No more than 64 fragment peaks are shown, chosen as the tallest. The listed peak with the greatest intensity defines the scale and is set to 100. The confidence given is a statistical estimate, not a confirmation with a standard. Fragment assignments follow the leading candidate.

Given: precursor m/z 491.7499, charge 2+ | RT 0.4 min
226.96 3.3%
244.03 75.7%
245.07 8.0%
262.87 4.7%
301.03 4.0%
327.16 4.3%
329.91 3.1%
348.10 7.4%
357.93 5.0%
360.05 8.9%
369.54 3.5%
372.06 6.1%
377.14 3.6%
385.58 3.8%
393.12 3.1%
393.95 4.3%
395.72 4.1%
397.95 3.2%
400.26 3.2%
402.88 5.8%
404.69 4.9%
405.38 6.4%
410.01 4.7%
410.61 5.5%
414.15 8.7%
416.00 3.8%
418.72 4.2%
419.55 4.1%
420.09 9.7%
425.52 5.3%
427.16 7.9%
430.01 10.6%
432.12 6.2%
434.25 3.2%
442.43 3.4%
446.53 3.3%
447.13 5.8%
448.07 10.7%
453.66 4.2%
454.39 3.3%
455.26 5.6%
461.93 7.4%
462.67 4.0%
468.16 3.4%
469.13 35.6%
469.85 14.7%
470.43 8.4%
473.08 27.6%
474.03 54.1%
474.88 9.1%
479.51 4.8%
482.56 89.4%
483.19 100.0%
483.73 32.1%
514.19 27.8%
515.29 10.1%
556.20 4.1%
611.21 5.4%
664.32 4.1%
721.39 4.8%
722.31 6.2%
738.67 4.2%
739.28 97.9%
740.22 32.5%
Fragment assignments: [(244.03, "y2 +PQ"), (372.06, "y3 +Q"), (469.13, "y4 +P"), (556.20, "y5 +S"), (427.16, "b4"), (514.19, "b5 +S"), (611.21, "b6 +P"), (739.28, "b7 +Q"), (721.39, "b7-H2O"), (722.31, "b7-NH3"), (482.56, "precursor-H2O++"), (515.29, "b5 isotope"), (740.22, "b7 isotope")]
Plausible peptides:
  VVNNSPQPQ - 90%
Formula: C41H67N13O15
Monoisotopic mass: 981.4880 Da
Error: -2.8 ppm
Explained intensity: 46%
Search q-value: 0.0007
From protein: Inter-alpha-trypsin inhibitor heavy chain H2 (ITIH2, P19823)
Termini: one end was not made by the enzyme
Order not shown by the fragments: V1-N4, P8-Q9

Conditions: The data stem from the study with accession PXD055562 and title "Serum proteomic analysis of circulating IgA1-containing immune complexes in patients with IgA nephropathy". Sampled organism(s): Homo sapiens. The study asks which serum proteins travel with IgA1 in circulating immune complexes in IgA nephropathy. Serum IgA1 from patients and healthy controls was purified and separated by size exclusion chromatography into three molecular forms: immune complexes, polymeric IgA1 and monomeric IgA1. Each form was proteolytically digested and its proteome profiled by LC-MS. Enzyme used for proteolysis: trypsin. Which instrument? LTQ Orbitrap Velos. MS2 resolution: low (0.5 m/z tolerance).